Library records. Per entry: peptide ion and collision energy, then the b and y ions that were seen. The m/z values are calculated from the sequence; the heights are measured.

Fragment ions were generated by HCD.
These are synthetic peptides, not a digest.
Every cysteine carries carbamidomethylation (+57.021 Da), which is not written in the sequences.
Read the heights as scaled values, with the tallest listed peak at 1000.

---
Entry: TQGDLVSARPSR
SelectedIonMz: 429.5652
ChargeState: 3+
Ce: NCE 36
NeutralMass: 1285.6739
x: [175.119, 230.114, 293.675, 337.191, 359.204, 386.725, 443.267, 500.780, 529.291, 586.342, 593.320, 673.374]
abundance: [710, 120, 40, 350, 330, 410, 1000, 170, 830, 40, 170, 50]
annotation: ["y1", "b2", "y5^2+", "y6^2+", "y3", "y7^2+", "y8^2+", "y9^2+", "y10^2+", "y5", "y11^2+", "y6"]

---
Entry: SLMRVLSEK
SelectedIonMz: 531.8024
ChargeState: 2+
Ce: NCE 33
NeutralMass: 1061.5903
x: [147.113, 201.123, 276.155, 363.187, 431.744, 476.271, 488.265, 575.340, 587.333, 700.417, 731.441, 787.449, 862.482, 916.492, 975.566]
abundance: [783, 217, 152, 391, 87, 87, 239, 65, 304, 587, 109, 543, 478, 1000, 22]
annotation: ["y1", "b2", "y2", "y3", "y7^2+", "y4", "b4", "y5", "b5", "b6", "y6", "b7", "y7", "b8", "y8"]

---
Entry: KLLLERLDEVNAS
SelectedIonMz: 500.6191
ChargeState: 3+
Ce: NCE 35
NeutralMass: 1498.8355
x: [106.050, 177.087, 242.186, 291.130, 355.270, 433.795, 491.308, 555.830, 597.397, 605.364, 662.385, 697.904, 753.498, 981.609, 1110.652, 1209.720]
abundance: [750, 250, 100, 10, 70, 20, 300, 1000, 20, 450, 430, 50, 10, 30, 80, 40]
annotation: ["y1", "y2", "b2", "y3", "b3", "b7^2+", "b8^2+", "b9^2+", "b5", "b10^2+", "b11^2+", "b12^2+", "b6", "b8", "b9", "b10"]

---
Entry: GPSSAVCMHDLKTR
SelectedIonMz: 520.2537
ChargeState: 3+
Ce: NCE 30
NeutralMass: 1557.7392
x: [155.081, 175.119, 242.114, 259.176, 276.167, 329.146, 385.219, 400.183, 404.262, 450.740, 517.346, 530.755, 580.289, 615.808, 632.373, 659.324, 702.840, 769.432, 900.472, 1060.503, 1159.571]
abundance: [250, 50, 90, 30, 40, 20, 70, 10, 40, 50, 90, 280, 390, 380, 120, 500, 1000, 120, 90, 110, 20]
annotation: ["b2", "y1", "b3", "y4^2+", "y2", "b4", "y6^2+", "b5", "y3", "y7^2+", "y4", "y8^2+", "y9^2+", "y10^2+", "y5", "y11^2+", "y12^2+", "y6", "y7", "y8", "y9"]

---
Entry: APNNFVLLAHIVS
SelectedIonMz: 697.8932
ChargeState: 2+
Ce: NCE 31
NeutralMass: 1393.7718
x: [169.097, 205.118, 283.140, 397.183, 455.261, 526.298, 539.296, 544.251, 595.838, 639.382, 643.320, 645.372, 662.375, 752.466, 756.404, 851.535, 869.488, 940.525, 998.603, 1077.584, 1112.646, 1226.689]
abundance: [110, 50, 450, 90, 130, 80, 1000, 130, 350, 90, 90, 130, 130, 160, 50, 140, 100, 210, 80, 90, 60, 80]
annotation: ["b2", "y2", "b3", "b4", "y4", "y5", "b10^2+", "b5", "b11^2+", "y6", "b6", "b12^2+", "y12^2+", "y7", "b7", "y8", "b8", "b9", "y9", "b10", "y10", "y11"]

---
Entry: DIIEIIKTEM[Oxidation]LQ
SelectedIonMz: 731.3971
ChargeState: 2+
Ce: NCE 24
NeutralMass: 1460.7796
x: [147.076, 229.118, 260.160, 342.202, 407.196, 471.245, 496.278, 528.303, 536.238, 560.800, 584.329, 601.820, 617.342, 637.286, 658.363, 697.413, 765.381, 825.508, 878.465, 926.556, 991.549, 1055.598, 1120.592, 1202.634, 1233.676, 1315.718]
abundance: [610, 670, 420, 500, 170, 1000, 40, 10, 50, 30, 730, 150, 420, 190, 40, 300, 760, 20, 1000, 60, 510, 80, 530, 190, 110, 140]
annotation: ["y1", "b2", "y2", "b3", "y3", "b4", "y8^2+", "b9^2+", "y4", "y9^2+", "b5", "b10^2+", "y10^2+", "y5", "b11^2+", "b6", "y6", "b7", "y7", "b8", "y8", "b9", "y9", "b10", "y10", "b11"]

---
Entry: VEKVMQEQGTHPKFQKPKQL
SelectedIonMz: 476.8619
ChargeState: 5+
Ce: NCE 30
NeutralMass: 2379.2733
x: [132.102, 229.118, 260.160, 357.213, 388.255, 417.584, 456.282, 485.308, 512.960, 557.343, 587.322, 598.660, 625.872, 642.340, 675.363, 704.907, 768.936, 833.457, 888.530]
abundance: [1000, 333, 250, 333, 111, 111, 250, 694, 111, 778, 306, 167, 167, 278, 278, 500, 278, 389, 222]
annotation: ["y1", "b2", "y2", "b3", "y3", "y10^3+", "b4", "y4", "y13^3+", "y9^2+", "b5", "y15^3+", "y10^2+", "y16^3+", "y17^3+", "y12^2+", "y13^2+", "y14^2+", "y7"]

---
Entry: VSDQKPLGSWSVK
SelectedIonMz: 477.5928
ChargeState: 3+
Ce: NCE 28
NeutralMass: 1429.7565
x: [147.113, 187.108, 246.181, 333.213, 437.245, 501.293, 519.293, 565.322, 606.325, 622.835, 663.346, 666.351, 776.430, 873.483, 1001.578]
abundance: [40, 90, 30, 30, 40, 60, 20, 100, 20, 250, 90, 1000, 20, 500, 40]
annotation: ["y1", "b2", "y2", "y3", "y8^2+", "y9^2+", "y4", "y10^2+", "y5", "y11^2+", "y6", "y12^2+", "y7", "y8", "y9"]

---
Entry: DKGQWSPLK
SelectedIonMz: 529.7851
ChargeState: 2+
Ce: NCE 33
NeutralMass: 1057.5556
x: [147.113, 244.129, 260.197, 301.151, 351.664, 357.250, 400.190, 429.209, 444.282, 472.272, 615.289, 630.361, 702.321, 758.420, 799.373, 815.441, 912.457]
abundance: [300, 160, 70, 40, 20, 460, 20, 40, 240, 290, 50, 220, 120, 80, 30, 1000, 90]
annotation: ["y1", "b2", "y2", "b3", "b6^2+", "y3", "b7^2+", "b4", "y4", "y8^2+", "b5", "y5", "b6", "y6", "b7", "y7", "b8"]

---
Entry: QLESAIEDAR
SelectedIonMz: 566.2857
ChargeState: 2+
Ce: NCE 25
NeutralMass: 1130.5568
x: [175.119, 242.150, 246.156, 361.183, 371.193, 381.193, 445.714, 490.226, 502.256, 529.262, 603.310, 642.346, 674.347, 761.379, 886.415, 890.421, 1003.505]
abundance: [80, 350, 550, 230, 160, 50, 30, 790, 20, 70, 940, 20, 420, 830, 20, 1000, 90]
annotation: ["y1", "b2", "y2", "y3", "b3", "y7^2+", "y8^2+", "y4", "y9^2+", "b5", "y5", "b6", "y6", "y7", "b8", "y8", "y9"]

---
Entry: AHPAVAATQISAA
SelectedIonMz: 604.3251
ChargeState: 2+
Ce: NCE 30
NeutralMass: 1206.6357
x: [161.092, 248.124, 309.672, 360.195, 361.208, 424.225, 476.262, 480.767, 524.283, 547.299, 559.801, 618.336, 719.383, 847.442, 960.526, 1047.558]
abundance: [290, 240, 20, 160, 70, 280, 90, 150, 210, 150, 30, 320, 220, 1000, 340, 110]
annotation: ["y2", "y3", "b7^2+", "b8^2+", "y4", "b9^2+", "b5", "b10^2+", "b11^2+", "b6", "b12^2+", "b7", "b8", "b9", "b10", "b11"]

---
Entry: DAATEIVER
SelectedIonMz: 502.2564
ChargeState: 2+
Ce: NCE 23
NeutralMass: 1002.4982
x: [175.119, 187.071, 258.108, 304.162, 323.182, 359.156, 373.706, 403.230, 409.224, 444.743, 488.199, 516.314, 601.283, 645.357, 700.351, 746.404, 817.441]
abundance: [80, 1000, 530, 130, 20, 240, 140, 320, 220, 10, 80, 370, 40, 390, 10, 550, 360]
annotation: ["y1", "b2", "b3", "y2", "y5^2+", "b4", "y6^2+", "y3", "y7^2+", "y8^2+", "b5", "y4", "b6", "y5", "b7", "y6", "y7"]